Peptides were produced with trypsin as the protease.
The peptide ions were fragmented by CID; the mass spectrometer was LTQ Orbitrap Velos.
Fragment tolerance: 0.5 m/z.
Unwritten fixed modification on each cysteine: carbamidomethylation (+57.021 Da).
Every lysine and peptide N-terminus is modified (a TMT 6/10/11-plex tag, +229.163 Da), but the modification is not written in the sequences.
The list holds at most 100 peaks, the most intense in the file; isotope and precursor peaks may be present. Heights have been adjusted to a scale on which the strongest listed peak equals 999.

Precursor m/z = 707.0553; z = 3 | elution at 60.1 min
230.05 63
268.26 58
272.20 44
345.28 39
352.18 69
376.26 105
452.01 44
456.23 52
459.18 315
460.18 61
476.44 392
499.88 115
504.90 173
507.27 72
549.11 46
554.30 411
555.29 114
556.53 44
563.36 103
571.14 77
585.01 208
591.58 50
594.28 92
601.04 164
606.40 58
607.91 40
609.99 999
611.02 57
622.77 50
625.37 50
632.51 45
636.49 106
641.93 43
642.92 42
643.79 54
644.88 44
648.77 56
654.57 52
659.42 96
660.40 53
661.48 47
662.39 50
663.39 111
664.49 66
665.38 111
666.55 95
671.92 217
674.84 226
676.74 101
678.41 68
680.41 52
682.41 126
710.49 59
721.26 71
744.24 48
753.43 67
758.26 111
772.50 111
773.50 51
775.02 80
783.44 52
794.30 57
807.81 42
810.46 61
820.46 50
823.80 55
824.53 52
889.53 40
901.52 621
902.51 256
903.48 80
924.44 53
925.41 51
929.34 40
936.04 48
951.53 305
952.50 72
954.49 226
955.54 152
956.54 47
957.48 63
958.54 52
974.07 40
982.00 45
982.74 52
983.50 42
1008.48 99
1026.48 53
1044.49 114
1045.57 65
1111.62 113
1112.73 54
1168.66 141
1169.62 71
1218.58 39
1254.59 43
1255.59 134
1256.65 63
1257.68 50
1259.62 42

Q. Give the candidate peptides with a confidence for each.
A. TAWALEPLGPTAQPGGAPR - 99%

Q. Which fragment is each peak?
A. y2 (272.20), y6 (554.30), y7 (682.41), y8 (753.43), y10 (951.53), y10^2+ (476.44), y11 (1008.48), y11^2+ (504.90), y13 (1218.58), y13^2+ (609.99), b4 (659.42), b5 (772.50), b6 (901.52), b7^2+ (499.88), b8 (1111.62), b9 (1168.66), b9^2+ (585.01), b13^2+ (783.44), y13-H2O^2+ (601.04), y7-NH3 or y14-H2O^2+ (665.38), y14^2+ or b11-H2O^2+ (674.84), y6 isotope (555.29), b4 isotope (660.40), b5 isotope (773.50), b6 isotope (902.51), y10 isotope (952.50), b8 isotope (1112.73), b9 isotope (1169.62)

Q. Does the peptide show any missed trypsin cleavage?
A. There are none.

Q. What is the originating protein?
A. PHD-type domain-containing protein (PCAL00307_LOCUS11445, A0A7S4E811), residues 260 to 278; it is shared, with other genes numbering 1.

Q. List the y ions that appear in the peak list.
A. y2, y6, y7, y8, y10, y11 and y13.